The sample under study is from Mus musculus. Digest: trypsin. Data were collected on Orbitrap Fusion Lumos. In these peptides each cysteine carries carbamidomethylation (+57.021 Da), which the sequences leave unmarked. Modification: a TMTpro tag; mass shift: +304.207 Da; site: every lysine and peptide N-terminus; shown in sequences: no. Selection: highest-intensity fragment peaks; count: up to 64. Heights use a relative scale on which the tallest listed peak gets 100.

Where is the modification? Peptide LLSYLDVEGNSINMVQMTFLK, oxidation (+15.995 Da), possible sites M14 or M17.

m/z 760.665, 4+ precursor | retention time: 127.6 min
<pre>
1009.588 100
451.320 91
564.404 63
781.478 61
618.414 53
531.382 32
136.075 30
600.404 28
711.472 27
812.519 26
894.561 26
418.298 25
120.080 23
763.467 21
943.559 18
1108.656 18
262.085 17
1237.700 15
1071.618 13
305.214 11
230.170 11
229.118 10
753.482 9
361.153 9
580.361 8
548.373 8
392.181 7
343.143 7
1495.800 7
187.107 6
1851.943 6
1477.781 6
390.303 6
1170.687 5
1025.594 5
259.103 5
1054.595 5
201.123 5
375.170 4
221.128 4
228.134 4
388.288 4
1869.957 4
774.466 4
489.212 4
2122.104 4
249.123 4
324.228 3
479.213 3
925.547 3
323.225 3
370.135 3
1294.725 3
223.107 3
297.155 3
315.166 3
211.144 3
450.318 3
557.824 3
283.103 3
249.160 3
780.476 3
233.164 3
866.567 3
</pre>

It sits on M14: LLSYLDVEGNSINM[Oxidation]VQMTFLK. A modification at M14 accounts for y(5) at 943.559, y(6) at 1071.618 and y(7) at 1170.687, whereas one at M17 does not.

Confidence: confident
Fragment ions: 120.080 (imm. F) | 136.075 (imm. Y) | 201.123 (int(LS)) | 221.128 (int(TF-CO)) | 228.134 (int(IN)) | 229.118 (int(LD)) | 249.123 (int(TF)) | 259.103 (int(GNS)) | 262.085 (int(NM[Oxidation])) | 297.155 (int(NSI-H2O)) | 305.214 (intact tag) | 315.166 (int(NSI)) | 361.153 (int(NM[Oxidation]V)) | 375.170 (int(INM[Oxidation])) | 390.303 (a(1)) | 392.181 (int(YLD)) | 418.298 (b(1)) | 451.320 (y(1)) | 479.213 (int(SYLD)) | 489.212 (int(NM[Oxidation]VQ)) | 531.382 (b(2)) | 564.404 (y(2)) | 600.404 (b(3)-H2O) | 618.414 (b(3)) | 711.472 (y(3)) | 753.482 (a(4)) | 763.467 (b(4)-H2O) | 781.478 (b(4)) | 812.519 (y(4)) | 866.567 (a(5)) | 894.561 (b(5)) | 925.547 (y(5)-H2O) | 943.559 (y(5)) | 1009.588 (b(6)) | 1054.595 (y(6)-NH3) | 1071.618 (y(6)) | 1108.656 (b(7)) | 1170.687 (y(7)) | 1237.700 (b(8)) | 1294.725 (b(9)) | 1477.781 (b(11)-H2O) | 1495.800 (b(11)) | 1851.943 (b(14)-H2O) | 1869.957 (b(14))